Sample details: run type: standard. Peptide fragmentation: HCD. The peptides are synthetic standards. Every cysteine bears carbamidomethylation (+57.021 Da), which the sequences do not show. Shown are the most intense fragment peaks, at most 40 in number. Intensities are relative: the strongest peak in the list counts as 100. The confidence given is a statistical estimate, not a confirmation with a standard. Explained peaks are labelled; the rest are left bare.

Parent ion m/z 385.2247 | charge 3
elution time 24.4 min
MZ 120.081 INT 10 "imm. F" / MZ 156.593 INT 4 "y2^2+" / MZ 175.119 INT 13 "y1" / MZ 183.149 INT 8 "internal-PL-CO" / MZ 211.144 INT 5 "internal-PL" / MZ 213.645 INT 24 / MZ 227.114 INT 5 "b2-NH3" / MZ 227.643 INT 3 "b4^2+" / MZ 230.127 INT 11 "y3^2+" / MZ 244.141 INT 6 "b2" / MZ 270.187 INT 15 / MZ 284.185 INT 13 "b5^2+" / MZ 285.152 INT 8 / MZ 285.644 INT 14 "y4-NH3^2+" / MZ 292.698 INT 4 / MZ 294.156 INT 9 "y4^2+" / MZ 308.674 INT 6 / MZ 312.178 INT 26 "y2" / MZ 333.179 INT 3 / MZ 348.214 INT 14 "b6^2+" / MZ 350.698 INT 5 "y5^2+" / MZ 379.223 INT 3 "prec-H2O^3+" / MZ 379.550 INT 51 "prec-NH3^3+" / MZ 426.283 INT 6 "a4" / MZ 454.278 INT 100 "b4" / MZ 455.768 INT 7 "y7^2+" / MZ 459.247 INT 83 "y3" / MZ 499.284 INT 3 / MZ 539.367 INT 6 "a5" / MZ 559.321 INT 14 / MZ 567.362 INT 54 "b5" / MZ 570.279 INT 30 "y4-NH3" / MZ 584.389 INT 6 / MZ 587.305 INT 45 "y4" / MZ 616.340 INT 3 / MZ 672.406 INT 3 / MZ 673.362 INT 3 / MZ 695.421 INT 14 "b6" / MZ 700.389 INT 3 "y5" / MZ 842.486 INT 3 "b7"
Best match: SRPLLQFHR
ID confidence: 0.99
Modifications: none | Calculated monoisotopic mass: 1152.6516 Da | Order taken from the database: S1-R2, P3-L4